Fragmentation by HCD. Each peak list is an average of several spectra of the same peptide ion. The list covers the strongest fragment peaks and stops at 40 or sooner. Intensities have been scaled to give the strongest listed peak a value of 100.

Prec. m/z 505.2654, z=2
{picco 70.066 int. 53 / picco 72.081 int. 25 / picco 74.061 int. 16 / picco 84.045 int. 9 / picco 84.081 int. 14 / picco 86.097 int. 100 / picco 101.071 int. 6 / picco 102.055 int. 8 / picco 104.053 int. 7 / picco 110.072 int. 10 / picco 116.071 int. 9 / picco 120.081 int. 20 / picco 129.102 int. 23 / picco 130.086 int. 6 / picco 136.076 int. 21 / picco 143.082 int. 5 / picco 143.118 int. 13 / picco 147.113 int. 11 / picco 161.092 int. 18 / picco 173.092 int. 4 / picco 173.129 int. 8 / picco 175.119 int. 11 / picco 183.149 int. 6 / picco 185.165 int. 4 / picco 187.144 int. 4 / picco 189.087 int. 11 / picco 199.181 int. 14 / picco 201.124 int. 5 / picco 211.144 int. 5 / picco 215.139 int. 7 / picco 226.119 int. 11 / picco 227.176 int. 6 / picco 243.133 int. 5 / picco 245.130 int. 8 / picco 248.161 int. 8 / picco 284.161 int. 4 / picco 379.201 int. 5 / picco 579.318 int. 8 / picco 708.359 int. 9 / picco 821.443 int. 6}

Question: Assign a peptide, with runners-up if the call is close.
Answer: TSLESLMTK
Certainty: 99%

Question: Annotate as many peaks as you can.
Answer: 74.061 a1; 84.045 imm(E-H2O); 84.081 imm(K-NH3); 86.097 imm(L/I); 102.055 imm(E); 104.053 imm(M); 129.102 y1-H2O; 130.086 y1-NH3; 147.113 y1; 161.092 a2; 189.087 b2; 248.161 y2; 284.161 b3-H2O; 379.201 y3; 579.318 y5; 708.359 y6; 821.443 y7

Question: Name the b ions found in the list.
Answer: b2.

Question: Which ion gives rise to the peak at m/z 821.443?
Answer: At m/z 821.443 the ion is y7, which denotes the last 7 residues (LESLMTK), charge 1+.

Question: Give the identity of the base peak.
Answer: m/z 86.097 represents imm(L/I), namely the immonium ion of leucine or isoleucine.